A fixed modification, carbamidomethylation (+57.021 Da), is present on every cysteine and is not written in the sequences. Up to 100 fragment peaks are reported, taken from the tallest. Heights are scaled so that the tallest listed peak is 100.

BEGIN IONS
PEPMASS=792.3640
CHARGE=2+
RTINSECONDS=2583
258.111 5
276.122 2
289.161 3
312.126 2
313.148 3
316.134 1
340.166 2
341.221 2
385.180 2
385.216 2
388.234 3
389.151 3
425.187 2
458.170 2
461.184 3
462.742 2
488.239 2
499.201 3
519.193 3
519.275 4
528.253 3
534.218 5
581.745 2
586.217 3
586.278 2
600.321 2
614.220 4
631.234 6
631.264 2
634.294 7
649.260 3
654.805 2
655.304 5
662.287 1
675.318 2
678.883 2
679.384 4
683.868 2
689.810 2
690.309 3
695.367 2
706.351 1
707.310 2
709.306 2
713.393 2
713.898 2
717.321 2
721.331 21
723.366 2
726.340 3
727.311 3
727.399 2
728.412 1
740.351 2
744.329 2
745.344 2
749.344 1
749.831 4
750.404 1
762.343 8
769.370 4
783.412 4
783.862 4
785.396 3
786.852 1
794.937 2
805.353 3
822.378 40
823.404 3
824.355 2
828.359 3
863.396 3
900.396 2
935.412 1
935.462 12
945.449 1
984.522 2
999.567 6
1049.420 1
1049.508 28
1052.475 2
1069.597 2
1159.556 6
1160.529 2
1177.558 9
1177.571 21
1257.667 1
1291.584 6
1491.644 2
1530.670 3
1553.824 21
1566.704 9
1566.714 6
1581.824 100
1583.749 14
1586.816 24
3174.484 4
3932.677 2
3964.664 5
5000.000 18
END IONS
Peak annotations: 822.38 (y7), 1049.51 (y9), 935.46 (y8), 1177.56 (y10), 762.34 (b7), 634.29 (y5), 1291.58 (y11-NH3), 1159.56 (y10-H2O), 258.11 (b3-H2O), 519.28 (y4), 783.86 (p-NH3^2), 649.26 (b6), 388.23 (y3), 461.18 (internal-SMQN), 289.16 (y2), 389.15 (b4-H2O), 805.35 (y7-NH3), 690.31 (y12-NH3^2 iso1), 717.32 (y6-H2O), 689.81 (y12-NH3^2), 1160.53 (y10-NH3), 654.81 (y11^2), 744.33 (b7-H2O), 276.12 (b3)
Match: STSMQNLSTDMVNR
Confidence: 70%
Other possibilities: STSMQNLTSDMVNR (confidence 30%)
The peaks leave doubt about the order of one residue pair.
Neutral mass: 1582.713 Da

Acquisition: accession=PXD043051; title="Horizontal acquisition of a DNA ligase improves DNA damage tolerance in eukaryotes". The sample was obtained from Adineta vaga. The sample: material: whole animal soluble protein extract. Proteolysis: trypsin. Spectra from timsTOF Pro.